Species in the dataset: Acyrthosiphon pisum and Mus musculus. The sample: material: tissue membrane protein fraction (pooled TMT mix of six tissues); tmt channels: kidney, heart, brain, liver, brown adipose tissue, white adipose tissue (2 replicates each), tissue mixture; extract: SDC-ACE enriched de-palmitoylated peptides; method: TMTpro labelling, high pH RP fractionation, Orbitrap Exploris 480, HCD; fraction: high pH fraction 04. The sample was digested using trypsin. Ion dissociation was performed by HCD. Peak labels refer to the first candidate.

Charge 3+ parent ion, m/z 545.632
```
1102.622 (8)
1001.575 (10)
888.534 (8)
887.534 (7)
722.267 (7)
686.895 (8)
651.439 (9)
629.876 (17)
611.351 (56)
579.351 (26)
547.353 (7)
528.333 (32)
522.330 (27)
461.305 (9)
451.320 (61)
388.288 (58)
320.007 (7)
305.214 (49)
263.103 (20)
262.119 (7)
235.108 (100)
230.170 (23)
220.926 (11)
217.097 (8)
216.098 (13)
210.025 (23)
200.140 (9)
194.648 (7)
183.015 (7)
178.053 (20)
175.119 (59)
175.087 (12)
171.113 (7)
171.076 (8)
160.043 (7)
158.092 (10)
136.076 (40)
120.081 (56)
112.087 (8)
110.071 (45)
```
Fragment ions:
451.320: y1
611.351: y2
522.330: y3^2
579.351: y4^2
629.876: y5^2
686.895: y6^2
263.103: b2
235.108: a2
216.098: internal NT
262.119: internal FN
547.353: internal NK[+304.2071]
120.081: immonium F
305.214: cleaved tag
Proposed peptides: {"DFNTNK[+304.2071]C[+57.0215]K[+304.2071]": "99%"}
PTMs: a TMTpro tag on K6, carbamidomethylation on C7 and a TMTpro tag on K8; Intensity explained: 49%; Backbone bonds with an ion: 6 of 7; Precursor neutral mass: 1633.874 Da; Order not fixed by the main ion series: D1-F2